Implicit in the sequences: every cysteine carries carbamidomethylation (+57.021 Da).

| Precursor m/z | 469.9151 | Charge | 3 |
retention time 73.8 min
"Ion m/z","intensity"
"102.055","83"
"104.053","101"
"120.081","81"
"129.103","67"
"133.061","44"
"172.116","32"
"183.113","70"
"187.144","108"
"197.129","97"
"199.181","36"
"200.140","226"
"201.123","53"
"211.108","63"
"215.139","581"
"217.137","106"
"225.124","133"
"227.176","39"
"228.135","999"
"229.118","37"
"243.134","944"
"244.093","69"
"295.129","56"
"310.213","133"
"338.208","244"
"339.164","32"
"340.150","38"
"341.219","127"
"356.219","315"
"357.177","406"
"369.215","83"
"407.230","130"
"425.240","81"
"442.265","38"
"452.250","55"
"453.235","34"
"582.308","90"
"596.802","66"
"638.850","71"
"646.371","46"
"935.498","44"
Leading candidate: MLDINLFREEK
Match probability: 90%
Chemical formula: C62H102N16O19S | Monoisotopic mass: 1406.7228 Da
Labelled peaks: immonium E = 102.055, immonium M = 104.053, immonium F = 120.081, y1-H2O = 129.103, a2 = 217.137, y9++ = 582.308, y10++ = 638.850, y7 = 935.498

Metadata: Recorded for this sample: material: tempeh; extract: SDS lysate, S-Trap tryptic peptides. The peptides result from digestion with trypsin. Measured on Orbitrap Exploris 480 (HCD).